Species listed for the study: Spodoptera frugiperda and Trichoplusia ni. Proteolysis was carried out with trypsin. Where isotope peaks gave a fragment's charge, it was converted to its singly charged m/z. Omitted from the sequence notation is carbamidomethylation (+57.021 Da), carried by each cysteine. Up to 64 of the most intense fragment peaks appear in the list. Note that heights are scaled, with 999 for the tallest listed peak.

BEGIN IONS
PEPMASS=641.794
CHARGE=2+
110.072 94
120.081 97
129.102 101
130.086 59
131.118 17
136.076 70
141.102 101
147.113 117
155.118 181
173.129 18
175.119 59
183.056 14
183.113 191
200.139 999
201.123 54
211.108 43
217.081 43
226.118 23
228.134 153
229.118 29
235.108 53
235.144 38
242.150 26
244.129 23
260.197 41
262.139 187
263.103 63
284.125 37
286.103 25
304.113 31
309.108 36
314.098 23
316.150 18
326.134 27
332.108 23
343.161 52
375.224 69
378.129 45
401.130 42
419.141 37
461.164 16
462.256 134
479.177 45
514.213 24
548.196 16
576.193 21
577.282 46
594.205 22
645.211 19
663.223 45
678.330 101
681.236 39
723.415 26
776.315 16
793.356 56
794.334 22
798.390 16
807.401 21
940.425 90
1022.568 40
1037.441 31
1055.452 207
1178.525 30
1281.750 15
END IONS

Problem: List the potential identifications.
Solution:
#1 NIDFDTDSIDK: confident

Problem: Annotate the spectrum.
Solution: a2 at 200.139, y9 at 1055.452, int(SI-18) at 183.113, y2 at 262.139, b2 at 228.134, y4 at 462.256, y1 at 147.113, y1-18 at 129.102, y6 at 678.330, immonium F at 120.081, y8 at 940.425, y3 at 375.224, int(DF) at 263.103, y1-17 at 130.086, y7 at 793.356, int(SI) at 201.123, int(DF-28) at 235.108, b3 at 343.161, y5 at 577.282, int(DFD) at 378.129, int(DFDT) at 479.177, b2-17 at 211.108, int(DT) at 217.081, int(DTDS) at 419.141, int(TDS) at 304.113, y9-18 at 1037.441, int(ID) at 229.118, b3-17 at 326.134, int(TDS-18) at 286.103, y2-18 at 244.129, int(DTD) at 332.108, int(DTD-18) at 314.098, int(DSI) at 316.150, int(SI-28) at 173.129

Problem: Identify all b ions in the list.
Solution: b2 and b3.

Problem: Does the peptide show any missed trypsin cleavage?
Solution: It has none.

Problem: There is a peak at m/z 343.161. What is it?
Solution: The annotation at m/z 343.161 is b3, which stands for the first 3 residues (NID), charge 1+.

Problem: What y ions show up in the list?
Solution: y1, y2, y3, y4, y5, y6, y7, y8 and y9.